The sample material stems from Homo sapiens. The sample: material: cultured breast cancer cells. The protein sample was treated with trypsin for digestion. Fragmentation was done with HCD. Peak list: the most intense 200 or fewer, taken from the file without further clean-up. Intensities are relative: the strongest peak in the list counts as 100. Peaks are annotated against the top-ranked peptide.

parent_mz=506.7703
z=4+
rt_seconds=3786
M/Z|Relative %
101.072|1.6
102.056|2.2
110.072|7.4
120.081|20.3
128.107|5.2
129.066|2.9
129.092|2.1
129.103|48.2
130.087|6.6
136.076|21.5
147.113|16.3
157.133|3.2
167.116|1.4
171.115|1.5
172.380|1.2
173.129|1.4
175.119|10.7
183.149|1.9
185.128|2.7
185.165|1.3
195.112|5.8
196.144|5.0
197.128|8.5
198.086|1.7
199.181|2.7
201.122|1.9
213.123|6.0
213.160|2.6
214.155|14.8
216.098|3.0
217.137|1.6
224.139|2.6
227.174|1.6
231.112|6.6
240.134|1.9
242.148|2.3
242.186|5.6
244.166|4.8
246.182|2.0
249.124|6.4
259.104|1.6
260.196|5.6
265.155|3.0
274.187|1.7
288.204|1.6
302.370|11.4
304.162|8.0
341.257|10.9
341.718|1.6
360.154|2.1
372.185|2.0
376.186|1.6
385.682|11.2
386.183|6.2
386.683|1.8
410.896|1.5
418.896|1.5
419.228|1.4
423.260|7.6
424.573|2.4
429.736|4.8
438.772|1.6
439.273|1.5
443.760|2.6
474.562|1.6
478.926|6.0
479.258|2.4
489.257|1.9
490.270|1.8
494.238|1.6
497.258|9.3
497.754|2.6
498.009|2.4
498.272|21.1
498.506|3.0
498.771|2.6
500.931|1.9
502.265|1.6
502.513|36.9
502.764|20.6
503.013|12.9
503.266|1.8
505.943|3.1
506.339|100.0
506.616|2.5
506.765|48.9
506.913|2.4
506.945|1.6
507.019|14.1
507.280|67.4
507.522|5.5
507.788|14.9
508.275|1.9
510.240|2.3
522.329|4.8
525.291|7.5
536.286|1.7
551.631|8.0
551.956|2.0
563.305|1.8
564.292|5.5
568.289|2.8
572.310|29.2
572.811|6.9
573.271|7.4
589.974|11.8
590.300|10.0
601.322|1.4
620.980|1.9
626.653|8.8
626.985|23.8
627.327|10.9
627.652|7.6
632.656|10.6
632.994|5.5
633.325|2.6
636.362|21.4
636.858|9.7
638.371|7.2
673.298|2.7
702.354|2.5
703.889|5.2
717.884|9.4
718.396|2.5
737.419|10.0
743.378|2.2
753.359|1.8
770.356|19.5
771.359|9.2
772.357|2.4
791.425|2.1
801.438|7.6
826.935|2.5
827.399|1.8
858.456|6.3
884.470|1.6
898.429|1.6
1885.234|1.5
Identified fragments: 175.119 is y1 +R, 304.162 is y2 +E, 443.760 is y7 2+, 572.310 is y9 2+ +EQ, 636.362 is y10 2+ +K, 424.573 is y10 3+, 717.884 is y11 2+ +Y, 478.926 is y11 3+, 791.425 is y12 2+ +F, 826.935 is y13 2+ +A, 551.631 is y13 3+, 884.470 is y14 2+ +D, 589.974 is y14 3+, 632.656 is y15 3+ +Q, 372.185 is b3 +KQD, 590.300 is b5 +AF, 753.359 is b6 +Y, 563.305 is y9-H2O 2+, 240.134 is b2-NH3, 120.081 is b2-H2O 2+, 573.271 is b5-NH3, 502.265 is precursor-H2O 4+, 502.513 is precursor-NH3 4+, 101.072 is Q immonium, 102.056 is E immonium, 136.076 is Y immonium, 479.258 is y11 3+ isotope, 502.764 is precursor-NH3 4+ isotope, 503.013 is precursor-NH3 4+ 2nd isotope, 503.266 is precursor-NH3 4+ 3rd isotope, 572.811 is y9 2+ isotope, 632.994 is y15 3+ isotope, 633.325 is y15 3+ 2nd isotope, 636.858 is y10 2+ isotope
Top hit: KQDAFYKEQLARLEER
Estimated confidence: 99%
PTMs: none; Formula: C89H142N26O28; Error: +1.7 ppm; Backbone bonds with an ion: 10 of 15; Organism: Homo sapiens; Measured neutral mass: 2023.052 Da